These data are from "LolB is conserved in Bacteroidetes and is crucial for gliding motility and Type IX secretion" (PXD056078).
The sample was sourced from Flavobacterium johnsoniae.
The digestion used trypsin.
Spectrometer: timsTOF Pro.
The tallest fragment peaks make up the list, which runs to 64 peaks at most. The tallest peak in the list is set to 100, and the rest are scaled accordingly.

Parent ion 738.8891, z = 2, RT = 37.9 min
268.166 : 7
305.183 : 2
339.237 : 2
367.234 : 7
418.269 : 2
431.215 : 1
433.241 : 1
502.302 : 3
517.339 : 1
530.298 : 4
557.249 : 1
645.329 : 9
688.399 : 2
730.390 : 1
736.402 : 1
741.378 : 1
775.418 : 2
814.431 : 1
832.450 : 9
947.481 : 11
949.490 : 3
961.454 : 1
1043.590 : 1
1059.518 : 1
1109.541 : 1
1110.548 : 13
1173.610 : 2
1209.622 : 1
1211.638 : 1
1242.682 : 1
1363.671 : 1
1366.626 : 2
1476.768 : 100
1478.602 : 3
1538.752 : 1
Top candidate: PGLVYDGSGNVIGTK 0.99
Modifications: none
Molecular formula: C65H105N17O22
Theoretical neutral mass: 1475.7620 Da
Error: +1.1 ppm
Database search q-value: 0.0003
From protein: Iron complex outermembrane recepter protein (SAMN05444388_10522, A0A1M5NIL7)
Organism: Flavobacterium johnsoniae
Measured neutral mass: 1475.764 Da
Order not shown by the fragments: P1-L3, G9-N10, G13-K15
Fragment ions:
305.183 → y3
418.269 → y4
517.339 → y5
688.399 → y7
775.418 → y8
832.450 → y9
947.481 → y10
1110.548 → y11
1209.622 → y12
268.166 → b3
367.234 → b4
530.298 → b5
645.329 → b6
1059.518 → b11
814.431 → y9-H2O
339.237 → a4
502.302 → a5
1476.768 → precursor